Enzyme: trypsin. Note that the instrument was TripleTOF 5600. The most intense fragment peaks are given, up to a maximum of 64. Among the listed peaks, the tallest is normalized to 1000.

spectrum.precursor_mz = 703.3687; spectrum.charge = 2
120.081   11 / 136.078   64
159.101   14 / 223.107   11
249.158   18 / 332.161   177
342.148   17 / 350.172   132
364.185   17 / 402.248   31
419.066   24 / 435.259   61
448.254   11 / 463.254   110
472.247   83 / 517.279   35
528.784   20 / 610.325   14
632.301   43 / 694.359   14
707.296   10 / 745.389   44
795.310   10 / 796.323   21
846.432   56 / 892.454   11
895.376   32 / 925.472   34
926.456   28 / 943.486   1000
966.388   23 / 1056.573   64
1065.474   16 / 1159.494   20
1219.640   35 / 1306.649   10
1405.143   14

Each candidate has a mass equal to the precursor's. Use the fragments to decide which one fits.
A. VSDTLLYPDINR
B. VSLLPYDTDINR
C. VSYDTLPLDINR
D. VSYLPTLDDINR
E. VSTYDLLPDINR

VSYLPTLDDINR, labeled D.

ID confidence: 99%
Matched peaks: 136.078 = imm Y | 332.161 = b3-H2O | 350.172 = b3 | 364.185 = y6-H2O 2+ | 402.248 = y3 | 435.259 = a4 | 463.254 = b4 | 472.247 = y8 2+ | 517.279 = y4 | 528.784 = y9 2+ | 610.325 = y10 2+ | 632.301 = y5 | 694.359 = precursor-H2O 2+ | 745.389 = y6 | 846.432 = y7 | 925.472 = y8-H2O | 926.456 = y8-NH3 | 943.486 = y8 | 1056.573 = y9 | 1219.640 = y10 | 1306.649 = y11